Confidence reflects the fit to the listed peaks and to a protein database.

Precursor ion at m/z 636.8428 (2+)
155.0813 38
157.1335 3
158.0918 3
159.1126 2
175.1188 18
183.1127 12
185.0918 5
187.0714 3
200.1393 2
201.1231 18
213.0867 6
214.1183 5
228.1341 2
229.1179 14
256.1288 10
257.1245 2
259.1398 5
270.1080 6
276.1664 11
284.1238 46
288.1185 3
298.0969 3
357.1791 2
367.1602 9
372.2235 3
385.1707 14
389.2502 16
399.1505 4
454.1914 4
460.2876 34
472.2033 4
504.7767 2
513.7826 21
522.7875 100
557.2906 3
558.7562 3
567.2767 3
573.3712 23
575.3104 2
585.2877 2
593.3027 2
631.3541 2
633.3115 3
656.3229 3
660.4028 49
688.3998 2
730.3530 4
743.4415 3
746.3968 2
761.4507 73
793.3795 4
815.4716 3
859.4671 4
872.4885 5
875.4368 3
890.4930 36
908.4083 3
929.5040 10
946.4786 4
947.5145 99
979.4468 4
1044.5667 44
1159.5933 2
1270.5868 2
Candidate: LDPGETSLALTR
P(correct): 99%
Could also be: none found
Precursor error: -0.9 ppm
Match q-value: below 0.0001
Organism: Ruegeria pomeroyi
Measured neutral mass: 1271.671 Da
Peak identities:
155.0813 38 int. PG
157.1335 3 ?
158.0918 3 y1-17
159.1126 2 ?
175.1188 18 y1
183.1127 12 ?
185.0918 5 int. DP-28
187.0714 3 int. GE
200.1393 2 ?
201.1231 18 a2
213.0867 6 int. DP
214.1183 5 ?
228.1341 2 ?
229.1179 14 b2
256.1288 10 ?
257.1245 2 ?
259.1398 5 y2-17
270.1080 6 int. DPG
276.1664 11 y2
284.1238 46 int. PGE
288.1185 3 int. GET
298.0969 3 ?
357.1791 2 ?
367.1602 9 ?
372.2235 3 y3-17
385.1707 14 int. PGET
389.2502 16 y3
399.1505 4 int. DPGE
454.1914 4 ?
460.2876 34 y4
472.2033 4 int. PGETS
504.7767 2 ?
513.7826 21 y10-18^2+
522.7875 100 y10^2+
557.2906 3 ?
558.7562 3 ?
567.2767 3 ?
573.3712 23 y5
575.3104 2 ?
585.2877 2 int. PGETSL
593.3027 2 ?
631.3541 2 ?
633.3115 3 ?
656.3229 3 ?
660.4028 49 y6
688.3998 2 ?
730.3530 4 ?
743.4415 3 y7-18
746.3968 2 ?
761.4507 73 y7
793.3795 4 ?
815.4716 3 ?
859.4671 4 ?
872.4885 5 y8-18
875.4368 3 ?
890.4930 36 y8
908.4083 3 ?
929.5040 10 y9-18
946.4786 4 ?
947.5145 99 y9
979.4468 4 ?
1044.5667 44 y10
1159.5933 2 y11
1270.5868 2 ?

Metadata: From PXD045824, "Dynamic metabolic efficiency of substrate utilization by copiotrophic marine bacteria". Species in the dataset: Alteromonas macleodii and Ruegeria pomeroyi DSS-3. Digestion of the proteins employed trypsin. MS instrument: Orbitrap Fusion.